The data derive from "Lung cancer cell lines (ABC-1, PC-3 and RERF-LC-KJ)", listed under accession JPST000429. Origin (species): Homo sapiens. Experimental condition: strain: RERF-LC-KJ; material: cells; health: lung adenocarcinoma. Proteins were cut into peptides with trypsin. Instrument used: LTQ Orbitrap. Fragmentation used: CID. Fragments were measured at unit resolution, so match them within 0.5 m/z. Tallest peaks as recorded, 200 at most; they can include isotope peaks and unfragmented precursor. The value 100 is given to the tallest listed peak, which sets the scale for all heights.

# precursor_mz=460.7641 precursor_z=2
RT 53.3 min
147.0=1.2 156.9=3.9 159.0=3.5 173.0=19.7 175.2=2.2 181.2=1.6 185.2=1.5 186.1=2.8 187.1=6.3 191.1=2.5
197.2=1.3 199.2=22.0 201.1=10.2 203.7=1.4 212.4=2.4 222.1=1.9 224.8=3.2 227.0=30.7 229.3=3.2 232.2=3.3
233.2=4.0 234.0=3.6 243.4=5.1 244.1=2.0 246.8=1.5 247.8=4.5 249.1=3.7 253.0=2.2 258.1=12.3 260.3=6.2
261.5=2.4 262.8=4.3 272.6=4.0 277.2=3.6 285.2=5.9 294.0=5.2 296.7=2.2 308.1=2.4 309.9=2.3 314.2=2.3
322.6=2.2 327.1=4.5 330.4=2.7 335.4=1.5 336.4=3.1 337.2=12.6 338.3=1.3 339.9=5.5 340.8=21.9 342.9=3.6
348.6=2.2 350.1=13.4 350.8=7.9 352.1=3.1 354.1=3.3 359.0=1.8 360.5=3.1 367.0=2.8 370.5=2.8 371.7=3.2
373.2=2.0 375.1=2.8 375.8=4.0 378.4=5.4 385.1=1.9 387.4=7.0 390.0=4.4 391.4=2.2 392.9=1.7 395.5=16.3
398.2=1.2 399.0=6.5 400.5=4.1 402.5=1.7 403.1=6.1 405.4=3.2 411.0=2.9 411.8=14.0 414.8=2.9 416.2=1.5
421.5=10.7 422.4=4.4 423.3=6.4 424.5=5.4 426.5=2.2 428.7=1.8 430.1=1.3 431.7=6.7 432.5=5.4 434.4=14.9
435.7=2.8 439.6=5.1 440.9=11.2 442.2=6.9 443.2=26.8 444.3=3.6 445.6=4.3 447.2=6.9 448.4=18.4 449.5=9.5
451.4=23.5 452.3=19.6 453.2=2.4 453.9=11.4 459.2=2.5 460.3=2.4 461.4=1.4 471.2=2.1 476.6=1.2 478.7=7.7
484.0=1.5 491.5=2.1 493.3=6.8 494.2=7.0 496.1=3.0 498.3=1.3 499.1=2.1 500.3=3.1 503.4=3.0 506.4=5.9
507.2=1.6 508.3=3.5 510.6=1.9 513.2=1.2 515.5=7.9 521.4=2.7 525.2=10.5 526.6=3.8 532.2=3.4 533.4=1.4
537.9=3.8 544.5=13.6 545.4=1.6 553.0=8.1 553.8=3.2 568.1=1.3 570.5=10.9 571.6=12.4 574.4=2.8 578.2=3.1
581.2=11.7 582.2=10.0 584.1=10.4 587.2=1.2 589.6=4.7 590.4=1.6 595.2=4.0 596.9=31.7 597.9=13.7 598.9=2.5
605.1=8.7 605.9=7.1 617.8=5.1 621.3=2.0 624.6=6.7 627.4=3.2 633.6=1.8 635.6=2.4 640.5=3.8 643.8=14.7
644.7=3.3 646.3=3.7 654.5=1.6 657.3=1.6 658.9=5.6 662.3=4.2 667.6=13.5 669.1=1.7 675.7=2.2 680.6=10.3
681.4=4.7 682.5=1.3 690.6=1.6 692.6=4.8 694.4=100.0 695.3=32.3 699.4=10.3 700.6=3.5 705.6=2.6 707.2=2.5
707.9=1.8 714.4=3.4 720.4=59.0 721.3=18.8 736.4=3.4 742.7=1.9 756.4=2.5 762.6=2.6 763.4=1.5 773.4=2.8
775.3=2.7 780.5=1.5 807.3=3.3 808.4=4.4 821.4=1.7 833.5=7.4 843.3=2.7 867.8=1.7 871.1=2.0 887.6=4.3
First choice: LLLETGM(ox)K
Chance of being right: 95%
PTMs: oxidation on M7 | Elemental formula: C40H73N9O13S | Precursor mass error: +9.5 ppm | Source protein: Rho GTPase-activating protein 17 (ARHGAP17, Q68EM7) | Protein positions: 275-282 | Taxon: Homo sapiens | Order not fixed by the main ion series: E4-T5, M7-K8
Assignments: a2 (199.2) | b2 (227.0) | b5 (570.5) | y5 (581.2) | b6 (627.4) | y6 (694.4) | y6 isotope (695.3)